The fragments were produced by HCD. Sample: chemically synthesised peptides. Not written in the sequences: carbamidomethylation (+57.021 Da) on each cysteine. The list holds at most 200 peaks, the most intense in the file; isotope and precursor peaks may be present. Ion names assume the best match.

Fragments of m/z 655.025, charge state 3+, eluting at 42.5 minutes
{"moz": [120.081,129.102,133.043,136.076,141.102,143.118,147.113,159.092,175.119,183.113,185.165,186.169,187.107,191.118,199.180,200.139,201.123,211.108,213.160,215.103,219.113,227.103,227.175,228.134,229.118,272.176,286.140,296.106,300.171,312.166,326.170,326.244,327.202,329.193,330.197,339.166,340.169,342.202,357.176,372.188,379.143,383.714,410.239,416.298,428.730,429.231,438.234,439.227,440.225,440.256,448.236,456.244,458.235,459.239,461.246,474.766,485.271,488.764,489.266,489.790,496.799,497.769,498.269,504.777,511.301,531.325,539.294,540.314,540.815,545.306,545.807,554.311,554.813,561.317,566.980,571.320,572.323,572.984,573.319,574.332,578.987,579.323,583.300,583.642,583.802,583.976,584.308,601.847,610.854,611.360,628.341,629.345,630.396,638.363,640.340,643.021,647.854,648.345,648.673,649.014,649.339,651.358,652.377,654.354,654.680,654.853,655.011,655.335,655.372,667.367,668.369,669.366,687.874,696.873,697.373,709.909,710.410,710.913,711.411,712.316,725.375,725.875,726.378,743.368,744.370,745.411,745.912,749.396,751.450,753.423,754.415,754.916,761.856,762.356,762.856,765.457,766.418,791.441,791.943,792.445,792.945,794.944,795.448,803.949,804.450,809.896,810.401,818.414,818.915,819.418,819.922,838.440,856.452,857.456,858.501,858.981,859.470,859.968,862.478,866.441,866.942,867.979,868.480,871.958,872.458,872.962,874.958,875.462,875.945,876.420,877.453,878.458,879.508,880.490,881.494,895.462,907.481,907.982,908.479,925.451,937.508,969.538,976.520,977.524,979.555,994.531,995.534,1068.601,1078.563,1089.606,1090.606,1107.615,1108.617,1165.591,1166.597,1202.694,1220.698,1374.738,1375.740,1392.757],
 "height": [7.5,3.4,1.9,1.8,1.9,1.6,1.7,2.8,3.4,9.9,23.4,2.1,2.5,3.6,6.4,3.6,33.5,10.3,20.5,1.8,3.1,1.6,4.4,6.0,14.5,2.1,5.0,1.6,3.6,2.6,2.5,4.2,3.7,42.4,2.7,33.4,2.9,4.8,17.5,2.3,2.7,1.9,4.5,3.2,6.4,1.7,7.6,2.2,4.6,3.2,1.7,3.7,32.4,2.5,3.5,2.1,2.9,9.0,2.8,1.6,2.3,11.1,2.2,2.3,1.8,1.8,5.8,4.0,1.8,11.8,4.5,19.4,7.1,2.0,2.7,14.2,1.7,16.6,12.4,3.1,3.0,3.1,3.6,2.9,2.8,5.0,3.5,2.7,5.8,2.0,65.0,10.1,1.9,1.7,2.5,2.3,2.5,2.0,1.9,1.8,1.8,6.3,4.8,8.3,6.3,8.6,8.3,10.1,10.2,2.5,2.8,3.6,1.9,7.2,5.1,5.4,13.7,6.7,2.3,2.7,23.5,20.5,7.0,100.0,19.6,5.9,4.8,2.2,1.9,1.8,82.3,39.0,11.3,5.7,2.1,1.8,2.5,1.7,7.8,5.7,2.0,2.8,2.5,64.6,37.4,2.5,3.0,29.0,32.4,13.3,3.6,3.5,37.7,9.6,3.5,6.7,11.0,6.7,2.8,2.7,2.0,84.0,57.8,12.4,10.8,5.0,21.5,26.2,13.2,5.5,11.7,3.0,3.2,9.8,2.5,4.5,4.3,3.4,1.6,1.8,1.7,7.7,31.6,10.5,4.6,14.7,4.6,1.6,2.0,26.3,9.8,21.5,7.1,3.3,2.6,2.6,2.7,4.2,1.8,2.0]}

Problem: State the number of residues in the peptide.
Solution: The peptide is 18 residues long.

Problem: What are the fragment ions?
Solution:
ion	m/z
y_1	175.119
y_3	329.193
y_4	458.235
y_5	571.320
y_6	628.341
y_7	743.368
y_7^2	372.188
y_8	856.452
y_8^2	428.730
y_9	969.538
y_9^2	485.271
y_10	1068.601
y_12^2	647.854
y_14^2	754.415
y_15^2	803.949
y_16^2	867.979
y_16^3	578.987
b_2	229.118
b_3	357.176
b_4	456.244
b_6	669.366
b_7	766.418
b_7^2	383.714
b_8	895.462
b_8^2	448.236
b_9	994.531
b_9^2	497.769
b_10	1107.615
b_10^2	554.311
b_11	1220.698
b_11^2	610.854
b_12^2	668.369
b_13	1392.757
b_13^2	696.873
b_14^2	753.423
y_3-NH3	312.166
y_4-H2O	440.225
y_8-H2O	838.440
y_14-H2O^2	745.411
y_15-H2O^2	794.944
y_16-NH3^2	859.470
b_2-H2O	211.108
b_3-H2O	339.166
b_4-H2O	438.234
b_6-H2O	651.358
b_7-NH3	749.396
b_8-H2O	877.453
b_9-H2O	976.520
b_9-H2O^2	488.764
b_10-H2O	1089.606
b_10-H2O^2	545.306
b_11-H2O	1202.694
b_11-H2O^2	601.847
b_13-H2O	1374.738
b_13-H2O^2	687.874
a_2	201.123
int. VL-CO	185.165
int. LL-CO	199.180
int. VQ-CO	200.139
int. VL	213.160
int. PE	227.103
int. LL	227.175
int. VQ	228.134
int. LDG	286.140
int. PEV	326.170
int. VLL	326.244
int. VQV	327.202
int. EVL	342.202
int. PEVLLD	667.367
int. VL-CO 13C	186.169
y_3 13C	330.197
b_3-H2O 13C	340.169
y_8^2 13C	429.231
y_4 13C	459.239
b_9-H2O^2 13C	489.266
b_9^2 13C	498.269
b_10-H2O^2 13C	545.807
b_10^2 13C	554.813
y_5 13C	572.323
y_16^3 13C	579.323
b_11^2 13C	611.360
y_6 13C	629.345
b_13^2 13C	697.373
y_7 13C	744.370
y_14-H2O^2 13C	745.912
y_14^2 13C	754.916
y_15-H2O^2 13C	795.448
y_15^2 13C	804.450
y_8 13C	857.456
y_16-NH3^2 13C	859.968
y_16^2 13C	868.480
b_8-H2O 13C	878.458
b_9-H2O 13C	977.524
b_9 13C	995.534
b_10-H2O 13C	1090.606
b_10 13C	1108.617
b_13-H2O 13C	1375.740

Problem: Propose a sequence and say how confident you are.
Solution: EVQVGRPEVLLDGLEPGR
Est. probability: 99%